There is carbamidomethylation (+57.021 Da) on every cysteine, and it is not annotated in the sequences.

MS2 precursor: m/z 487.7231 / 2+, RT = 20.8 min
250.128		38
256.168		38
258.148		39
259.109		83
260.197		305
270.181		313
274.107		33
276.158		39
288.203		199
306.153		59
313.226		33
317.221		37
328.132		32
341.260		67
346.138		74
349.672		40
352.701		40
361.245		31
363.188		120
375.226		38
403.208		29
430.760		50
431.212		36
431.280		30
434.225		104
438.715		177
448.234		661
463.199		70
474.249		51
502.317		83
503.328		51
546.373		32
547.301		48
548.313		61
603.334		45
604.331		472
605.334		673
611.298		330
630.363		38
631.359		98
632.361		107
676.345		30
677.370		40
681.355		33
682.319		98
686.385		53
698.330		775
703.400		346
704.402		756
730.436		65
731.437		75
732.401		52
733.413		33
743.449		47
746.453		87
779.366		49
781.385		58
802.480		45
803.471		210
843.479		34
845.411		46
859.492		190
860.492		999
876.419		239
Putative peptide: EFSYCLR, secure
Precursor mass error: -1.1 ppm
Share of listed intensity explained: 24%
Bond coverage: 4 of 6
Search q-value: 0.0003
Protein: diguanylate cyclase (MXAN_5199, Q1D1X1)
Position in protein: 161-167
Taxon: Myxococcus xanthus
Measured neutral mass: 973.432 Da
What each peak is:
  259.109 b2-H2O
  288.203 y2
  306.153 y4++
  346.138 b3-H2O
  349.672 y5++
  431.212 y3-NH3
  448.234 y3
  611.298 y4
  698.330 y5
Probable second peptide in the scan: IGVVGLASEK (2+), giving b3 270.181, y2 276.158, y3 363.188, y4 434.225, y6 604.331, y7 703.400, y9 859.492

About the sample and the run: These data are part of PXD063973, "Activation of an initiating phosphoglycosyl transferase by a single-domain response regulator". Taxon: Myxococcus xanthus DK 1622. Sample conditions: strain: DK1622 background; material: cells. The sample was digested using trypsin. Precursors were fragmented using HCD; instrument: Orbitrap Exploris 480.